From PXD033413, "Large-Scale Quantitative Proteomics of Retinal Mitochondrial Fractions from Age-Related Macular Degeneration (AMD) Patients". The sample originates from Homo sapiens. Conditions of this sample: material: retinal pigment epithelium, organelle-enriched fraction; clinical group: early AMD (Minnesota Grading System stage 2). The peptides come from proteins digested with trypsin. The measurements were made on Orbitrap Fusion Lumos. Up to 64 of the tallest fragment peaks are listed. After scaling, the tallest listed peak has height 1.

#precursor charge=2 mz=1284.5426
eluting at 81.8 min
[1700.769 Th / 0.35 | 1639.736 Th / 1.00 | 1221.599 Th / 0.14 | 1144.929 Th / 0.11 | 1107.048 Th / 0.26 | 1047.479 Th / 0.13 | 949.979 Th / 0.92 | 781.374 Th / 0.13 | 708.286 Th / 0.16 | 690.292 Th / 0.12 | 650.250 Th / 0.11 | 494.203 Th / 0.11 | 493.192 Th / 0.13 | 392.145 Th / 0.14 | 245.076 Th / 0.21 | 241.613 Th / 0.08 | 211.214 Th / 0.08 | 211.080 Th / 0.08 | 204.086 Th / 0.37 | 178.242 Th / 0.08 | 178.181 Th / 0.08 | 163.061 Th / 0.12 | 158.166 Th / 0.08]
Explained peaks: y7 at 781.374, y9 +EH at 1047.479, y15 at 1700.769, b2 +DE at 245.076, b3 +F at 392.145, b4 +T at 493.192, b6 +NT at 708.286
Putative peptide: DEFTNTC[+57.0215]PADQEIEHAYS[+27.9949]DVAK
How sure: speculative
Observed mass: 2567.071 Da